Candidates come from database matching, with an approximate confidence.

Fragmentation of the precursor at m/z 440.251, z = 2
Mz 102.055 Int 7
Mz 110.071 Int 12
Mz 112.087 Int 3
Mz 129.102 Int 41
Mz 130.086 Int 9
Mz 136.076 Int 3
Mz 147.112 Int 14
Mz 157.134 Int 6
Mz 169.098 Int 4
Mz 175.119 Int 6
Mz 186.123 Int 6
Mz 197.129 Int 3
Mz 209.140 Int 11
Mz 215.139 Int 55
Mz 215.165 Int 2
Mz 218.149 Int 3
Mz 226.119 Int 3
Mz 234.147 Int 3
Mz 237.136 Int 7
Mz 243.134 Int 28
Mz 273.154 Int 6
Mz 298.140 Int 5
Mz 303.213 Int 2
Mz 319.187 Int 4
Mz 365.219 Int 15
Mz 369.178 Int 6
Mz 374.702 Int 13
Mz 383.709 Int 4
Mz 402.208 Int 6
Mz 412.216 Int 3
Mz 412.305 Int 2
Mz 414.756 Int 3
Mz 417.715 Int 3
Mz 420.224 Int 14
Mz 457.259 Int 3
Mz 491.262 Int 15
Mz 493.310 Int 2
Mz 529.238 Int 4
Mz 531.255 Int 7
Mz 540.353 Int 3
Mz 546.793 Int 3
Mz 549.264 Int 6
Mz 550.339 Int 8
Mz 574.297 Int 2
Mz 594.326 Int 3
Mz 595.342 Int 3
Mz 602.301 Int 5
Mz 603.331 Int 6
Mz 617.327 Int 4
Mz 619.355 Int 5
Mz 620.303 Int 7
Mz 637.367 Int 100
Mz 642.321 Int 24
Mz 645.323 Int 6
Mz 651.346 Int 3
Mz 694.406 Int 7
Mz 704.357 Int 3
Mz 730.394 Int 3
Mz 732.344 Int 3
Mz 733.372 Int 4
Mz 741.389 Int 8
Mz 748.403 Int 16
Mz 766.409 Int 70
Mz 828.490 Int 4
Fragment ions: {"y1 +K": 147.112, "y2 +A": 218.149, "y3 +F": 365.219, "y4 +K": 493.310, "y5 +G": 550.339, "y6 +S": 637.367, "y6^2": 319.187, "y7 +E": 766.409, "y7^2": 383.709, "b2 +IE": 243.134, "y1-18": 129.102, "y1-17": 130.086, "y6-18": 619.355, "y7-18": 748.403, "y7-18^2": 374.702, "b4-18": 369.178, "b6-17": 645.323, "a2": 215.139, "int GK": 186.123, "int SGK": 273.154, "int SGKF": 420.224, "E immonium": 102.055}
Rank 1: IESGKFAK
How sure: firm, 99%
Theoretical neutral mass: 878.4862 Da
Bonds covered: 7 of 7
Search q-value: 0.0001
Protein match: Ketol-acid reductoisomerase (NADP(+)) (ilvC, B2URB8)
Location: 280-287
Precursor neutral mass: 878.487 Da
Order not fixed by the main ion series: none

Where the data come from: The biological material was derived from Akkermansia muciniphila ATCC BAA-835. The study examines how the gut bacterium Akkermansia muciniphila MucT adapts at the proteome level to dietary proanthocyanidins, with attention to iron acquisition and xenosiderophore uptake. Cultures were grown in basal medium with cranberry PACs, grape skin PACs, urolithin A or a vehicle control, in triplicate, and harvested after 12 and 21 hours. Recorded for this sample: strain: MucT (ATCC BAA-835); material: cells; medium: basal medium; treatment: vehicle control; time: 21 h. Digestion: trypsin. Mass spectrometer Orbitrap Exploris 480, fragmentation HCD.